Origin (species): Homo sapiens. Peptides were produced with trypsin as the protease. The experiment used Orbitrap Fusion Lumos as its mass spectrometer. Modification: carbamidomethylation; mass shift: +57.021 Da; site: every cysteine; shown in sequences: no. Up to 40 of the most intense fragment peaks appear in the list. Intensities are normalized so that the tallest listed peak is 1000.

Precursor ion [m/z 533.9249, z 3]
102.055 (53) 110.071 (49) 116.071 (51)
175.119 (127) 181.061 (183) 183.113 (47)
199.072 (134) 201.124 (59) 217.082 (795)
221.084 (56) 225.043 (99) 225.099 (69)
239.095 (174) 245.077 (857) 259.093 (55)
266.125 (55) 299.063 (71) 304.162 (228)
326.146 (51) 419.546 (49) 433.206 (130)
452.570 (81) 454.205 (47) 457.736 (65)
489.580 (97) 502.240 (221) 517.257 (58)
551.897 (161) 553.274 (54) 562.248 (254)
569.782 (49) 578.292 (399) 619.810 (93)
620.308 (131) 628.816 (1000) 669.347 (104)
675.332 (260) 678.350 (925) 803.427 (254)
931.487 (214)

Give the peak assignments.
175.119 [y1], 304.162 [y2], 433.206 [y3], 562.248 [y4], 675.332 [y5], 803.427 [y6], 931.487 [y7], 578.292 [y9^2+], 628.816 [y10^2+], 419.546 [y10^3+], 678.350 [y11^2+], 452.570 [y11^3+], 245.077 [b2], 457.736 [y7-NH3^2+], 569.782 [y9-NH3^2+], 619.810 [y10-H2O^2+], 620.308 [y10-NH3^2+], 669.347 [y11-H2O^2+], 217.082 [a2], 183.113 [internal VT-H2O], 201.124 [internal VT], 225.099 [internal SH], 259.093 [internal EE], 266.125 [internal HQ], 326.146 [internal TSH], 454.205 [internal TSHQ], 102.055 [Imm-E], 110.071 [Imm-H]

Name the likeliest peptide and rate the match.
DEVTSHQKLEEER (almost certain, 99%)